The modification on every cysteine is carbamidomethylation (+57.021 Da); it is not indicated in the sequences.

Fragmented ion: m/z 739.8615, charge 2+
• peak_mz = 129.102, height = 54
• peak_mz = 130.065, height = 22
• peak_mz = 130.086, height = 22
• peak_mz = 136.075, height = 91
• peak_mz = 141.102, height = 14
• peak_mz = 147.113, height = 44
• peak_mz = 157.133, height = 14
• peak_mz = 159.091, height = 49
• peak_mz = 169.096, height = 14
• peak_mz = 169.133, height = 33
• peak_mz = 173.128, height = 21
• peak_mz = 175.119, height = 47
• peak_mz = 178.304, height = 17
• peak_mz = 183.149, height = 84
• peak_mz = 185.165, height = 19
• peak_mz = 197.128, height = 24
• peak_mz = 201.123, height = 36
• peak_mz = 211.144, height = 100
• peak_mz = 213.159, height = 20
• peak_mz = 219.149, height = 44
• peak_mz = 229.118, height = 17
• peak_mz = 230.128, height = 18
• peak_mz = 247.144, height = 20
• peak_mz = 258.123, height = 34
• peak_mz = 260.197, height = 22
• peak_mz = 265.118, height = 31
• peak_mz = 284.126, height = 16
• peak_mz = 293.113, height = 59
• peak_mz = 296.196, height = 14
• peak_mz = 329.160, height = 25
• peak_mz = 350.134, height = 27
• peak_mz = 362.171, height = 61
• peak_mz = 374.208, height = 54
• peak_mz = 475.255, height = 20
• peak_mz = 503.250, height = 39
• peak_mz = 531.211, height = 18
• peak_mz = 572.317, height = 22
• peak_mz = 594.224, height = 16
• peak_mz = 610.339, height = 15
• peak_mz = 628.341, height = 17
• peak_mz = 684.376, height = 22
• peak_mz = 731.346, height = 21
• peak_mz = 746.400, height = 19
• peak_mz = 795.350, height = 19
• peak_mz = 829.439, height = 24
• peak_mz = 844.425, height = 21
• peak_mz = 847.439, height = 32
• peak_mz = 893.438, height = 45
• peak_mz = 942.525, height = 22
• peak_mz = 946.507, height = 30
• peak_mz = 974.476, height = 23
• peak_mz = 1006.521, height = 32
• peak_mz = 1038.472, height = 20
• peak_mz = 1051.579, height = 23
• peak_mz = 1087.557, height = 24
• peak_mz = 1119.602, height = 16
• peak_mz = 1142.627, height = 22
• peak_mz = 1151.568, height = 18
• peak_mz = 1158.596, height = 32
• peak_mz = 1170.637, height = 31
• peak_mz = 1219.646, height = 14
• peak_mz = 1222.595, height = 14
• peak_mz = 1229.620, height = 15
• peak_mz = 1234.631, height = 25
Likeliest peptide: WAALELWM(+15.99)AESR
Estimated confidence: 0.90
Modified residues: oxidation on M8; Molecular formula: C67H99N17O19S; Error: +4.1 ppm; Matched intensity: 14%; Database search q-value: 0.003
Marked peaks:
| m/z | ion |
|---|---|
| 159.091 | Imm-W |
| 175.119 | y1 |
| 230.128 | a2 |
| 258.123 | b2 |
| 329.160 | b3 |
| 684.376 | b6 |
| 731.346 | precursor-17^2 |
| 795.350 | y6 |
| 844.425 | y7-64 |

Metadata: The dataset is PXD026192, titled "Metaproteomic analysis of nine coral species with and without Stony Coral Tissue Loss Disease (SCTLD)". Recorded for this sample: organism: Meandrina meandrites; material: coral nubbin (tissue with skeleton). The digesting enzyme was trypsin. Which instrument? Orbitrap Fusion Lumos.